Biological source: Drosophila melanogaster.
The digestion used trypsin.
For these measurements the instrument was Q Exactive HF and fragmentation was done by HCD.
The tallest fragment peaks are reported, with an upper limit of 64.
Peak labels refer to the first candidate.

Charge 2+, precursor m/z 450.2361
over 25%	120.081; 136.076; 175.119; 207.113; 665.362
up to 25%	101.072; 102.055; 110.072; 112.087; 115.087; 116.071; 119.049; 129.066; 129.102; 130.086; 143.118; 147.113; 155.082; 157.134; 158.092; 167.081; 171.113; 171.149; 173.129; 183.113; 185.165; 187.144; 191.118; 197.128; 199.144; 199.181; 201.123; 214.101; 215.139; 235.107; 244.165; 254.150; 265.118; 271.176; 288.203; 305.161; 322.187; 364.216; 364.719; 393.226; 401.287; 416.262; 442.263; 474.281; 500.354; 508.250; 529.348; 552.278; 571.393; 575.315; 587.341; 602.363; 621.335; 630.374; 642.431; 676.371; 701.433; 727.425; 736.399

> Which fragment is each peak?
175.119 is y1; 322.187 is y2; 552.278 is y4; 665.362 is y5; 736.399 is y6; 235.107 is b2; 158.092 is y1-NH3; 305.161 is y2-NH3; 207.113 is a2; 187.144 is LT-CO internal; 197.128 is LT-H2O internal; 215.139 is LT internal; 102.055 is immonium E; 112.087 is immonium R-NH3; 120.081 is immonium F; 136.076 is immonium Y

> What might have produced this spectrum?
#1 YALTEFR (almost certain)

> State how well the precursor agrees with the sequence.
Calc. m/z 450.2347, error +3.1 ppm.